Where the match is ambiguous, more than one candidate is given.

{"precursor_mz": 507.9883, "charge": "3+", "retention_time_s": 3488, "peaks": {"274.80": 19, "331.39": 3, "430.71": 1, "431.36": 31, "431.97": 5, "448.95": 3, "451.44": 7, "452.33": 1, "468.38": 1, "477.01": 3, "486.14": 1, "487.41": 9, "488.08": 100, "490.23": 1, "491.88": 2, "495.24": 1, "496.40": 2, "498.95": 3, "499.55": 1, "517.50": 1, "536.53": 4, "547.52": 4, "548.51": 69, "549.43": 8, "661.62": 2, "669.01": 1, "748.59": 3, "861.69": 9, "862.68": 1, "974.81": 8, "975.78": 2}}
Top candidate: (+304.21)-DGALSLLPK(+304.21)
Probability: 0.70
Alternatives: (+304.21)-NELLSPLK(+304.21), probability 0.30
More than one sequence is compatible with the scan.
Measured neutral mass: 1520.943 Da
Peak assignments under the best match: y2++ or b3++ = 274.80; b6++ or y5++ = 431.36; y1 = 451.44; y1 isotope = 452.33; b7++ or y6++ = 487.41; b8++ = 536.53; y2 = 548.51; y2 isotope = 549.43; b5 = 748.59; y5 or b6 = 861.69

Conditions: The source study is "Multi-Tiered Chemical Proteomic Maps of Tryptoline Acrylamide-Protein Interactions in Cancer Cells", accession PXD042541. Source organism: Homo sapiens. Proteins were cut into peptides with trypsin. The method of fragmentation was CID. Fragments were measured at unit resolution, so match them within 0.5 m/z.